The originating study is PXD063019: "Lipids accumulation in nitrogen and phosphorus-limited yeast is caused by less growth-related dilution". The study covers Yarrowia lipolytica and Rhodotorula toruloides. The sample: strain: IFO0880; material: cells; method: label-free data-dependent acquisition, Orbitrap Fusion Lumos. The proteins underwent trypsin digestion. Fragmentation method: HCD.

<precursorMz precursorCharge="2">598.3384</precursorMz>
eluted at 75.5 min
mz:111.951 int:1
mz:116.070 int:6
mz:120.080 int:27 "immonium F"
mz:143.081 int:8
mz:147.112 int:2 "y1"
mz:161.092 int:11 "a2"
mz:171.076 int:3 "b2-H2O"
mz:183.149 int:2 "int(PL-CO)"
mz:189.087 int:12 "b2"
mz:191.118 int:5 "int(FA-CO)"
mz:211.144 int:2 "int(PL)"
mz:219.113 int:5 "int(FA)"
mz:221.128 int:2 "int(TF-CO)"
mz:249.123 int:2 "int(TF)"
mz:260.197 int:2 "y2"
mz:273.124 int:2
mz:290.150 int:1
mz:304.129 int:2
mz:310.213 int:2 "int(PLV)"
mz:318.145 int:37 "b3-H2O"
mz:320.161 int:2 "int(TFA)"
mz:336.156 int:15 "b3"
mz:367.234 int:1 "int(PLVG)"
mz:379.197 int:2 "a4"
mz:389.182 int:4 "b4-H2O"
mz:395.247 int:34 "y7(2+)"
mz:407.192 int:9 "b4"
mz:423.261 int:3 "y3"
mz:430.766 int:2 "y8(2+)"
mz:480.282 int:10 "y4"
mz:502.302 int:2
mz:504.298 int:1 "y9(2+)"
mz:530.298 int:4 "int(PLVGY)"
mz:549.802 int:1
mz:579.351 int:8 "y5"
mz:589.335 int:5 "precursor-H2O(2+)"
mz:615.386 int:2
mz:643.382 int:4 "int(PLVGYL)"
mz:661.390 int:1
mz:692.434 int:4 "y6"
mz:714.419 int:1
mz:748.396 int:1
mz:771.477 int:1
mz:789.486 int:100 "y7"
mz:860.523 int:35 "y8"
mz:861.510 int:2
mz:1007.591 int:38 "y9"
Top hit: STFAPLVGYLK
Estimated confidence: almost certain, 99%
PTMs: none | Matched intensity: 93% | Bonds covered: 9 of 10 | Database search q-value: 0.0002